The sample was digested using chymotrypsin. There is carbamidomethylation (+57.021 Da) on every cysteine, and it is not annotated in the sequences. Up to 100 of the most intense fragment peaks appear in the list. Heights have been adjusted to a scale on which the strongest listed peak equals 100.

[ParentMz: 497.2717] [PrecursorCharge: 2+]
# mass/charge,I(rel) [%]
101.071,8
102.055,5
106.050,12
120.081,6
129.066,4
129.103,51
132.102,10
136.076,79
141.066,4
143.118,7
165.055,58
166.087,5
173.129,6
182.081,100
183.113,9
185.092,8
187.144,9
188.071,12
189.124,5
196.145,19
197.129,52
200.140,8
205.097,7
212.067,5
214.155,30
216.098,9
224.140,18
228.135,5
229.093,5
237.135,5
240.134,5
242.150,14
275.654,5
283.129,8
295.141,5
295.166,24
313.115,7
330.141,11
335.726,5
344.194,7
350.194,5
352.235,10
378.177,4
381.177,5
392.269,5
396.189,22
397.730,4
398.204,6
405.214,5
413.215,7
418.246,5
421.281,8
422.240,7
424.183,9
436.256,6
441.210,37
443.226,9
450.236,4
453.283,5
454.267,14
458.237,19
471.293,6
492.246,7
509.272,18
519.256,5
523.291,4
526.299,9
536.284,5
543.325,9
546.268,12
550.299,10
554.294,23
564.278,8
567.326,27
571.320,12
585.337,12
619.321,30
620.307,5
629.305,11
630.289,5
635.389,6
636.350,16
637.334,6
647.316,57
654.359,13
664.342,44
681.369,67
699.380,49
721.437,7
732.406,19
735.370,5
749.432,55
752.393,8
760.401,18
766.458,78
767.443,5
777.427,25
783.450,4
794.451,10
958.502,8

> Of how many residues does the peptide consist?
Peptide length = 8 residues.

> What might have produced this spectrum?
QLKTNNLY [secure, 99%]

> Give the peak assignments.
- 101.071: a1
- 136.076: Y immonium
- 182.081: y1
- 214.155: a2
- 224.140: b2-H2O
- 242.150: b2
- 295.166: y2
- 330.141: int(TNN)
- 344.194: int(KTN)
- 350.194: b6++
- 352.235: b3-H2O
- 397.730: b7-H2O++
- 443.226: int(TNNL)
- 453.283: b4-H2O
- 454.267: b4-NH3
- 458.237: int(KTNN)
- 471.293: b4
- 567.326: b5-H2O
- 585.337: b5
- 681.369: b6-H2O
- 699.380: b6
- 735.370: y6-NH3
- 752.393: y6
- 794.451: b7-H2O